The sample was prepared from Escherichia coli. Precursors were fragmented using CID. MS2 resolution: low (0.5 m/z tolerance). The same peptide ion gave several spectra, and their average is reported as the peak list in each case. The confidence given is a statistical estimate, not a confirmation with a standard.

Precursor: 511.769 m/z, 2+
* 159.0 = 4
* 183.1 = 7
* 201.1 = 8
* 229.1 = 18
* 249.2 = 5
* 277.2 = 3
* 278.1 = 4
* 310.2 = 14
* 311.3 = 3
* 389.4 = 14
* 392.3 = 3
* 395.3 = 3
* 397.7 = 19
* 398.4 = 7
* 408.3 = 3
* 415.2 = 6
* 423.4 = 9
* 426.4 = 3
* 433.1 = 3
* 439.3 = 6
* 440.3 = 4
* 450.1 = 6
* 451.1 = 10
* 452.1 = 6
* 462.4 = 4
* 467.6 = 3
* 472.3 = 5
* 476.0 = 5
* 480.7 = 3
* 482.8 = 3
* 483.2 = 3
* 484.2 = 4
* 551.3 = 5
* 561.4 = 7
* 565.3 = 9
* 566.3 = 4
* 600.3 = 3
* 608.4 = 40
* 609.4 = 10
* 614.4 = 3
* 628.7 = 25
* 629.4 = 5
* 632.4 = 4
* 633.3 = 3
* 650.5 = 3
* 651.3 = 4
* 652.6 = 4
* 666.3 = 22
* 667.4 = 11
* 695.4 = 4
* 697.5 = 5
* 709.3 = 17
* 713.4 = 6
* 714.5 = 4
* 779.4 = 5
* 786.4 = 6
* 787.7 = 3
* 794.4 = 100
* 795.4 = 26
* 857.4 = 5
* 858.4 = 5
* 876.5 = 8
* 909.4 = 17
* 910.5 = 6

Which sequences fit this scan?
{"LDWGQIYK": "99%"}

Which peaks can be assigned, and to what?
310.2 y2
423.4 y3
551.3 y4
608.4 y5
794.4 y6
397.7 y6^2+
909.4 y7
229.1 b2
415.2 b3
472.3 b4
600.3 b5
713.4 b6
876.5 b7
695.4 b6-18
858.4 b7-18
201.1 a2
609.4 y5 isotope
714.5 b6 isotope
795.4 y6 isotope
910.5 y7 isotope

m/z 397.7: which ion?
The ion at m/z 397.7 is y6^2+, corresponding to the last 6 residues (WGQIYK), charge 2+.

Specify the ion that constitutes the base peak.
That peak, m/z 794.4, is y6: the last 6 residues (WGQIYK), charge 1+.

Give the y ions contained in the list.
y2, y3, y4, y5, y6 and y7.

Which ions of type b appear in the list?
b2, b3, b4, b5, b6 and b7.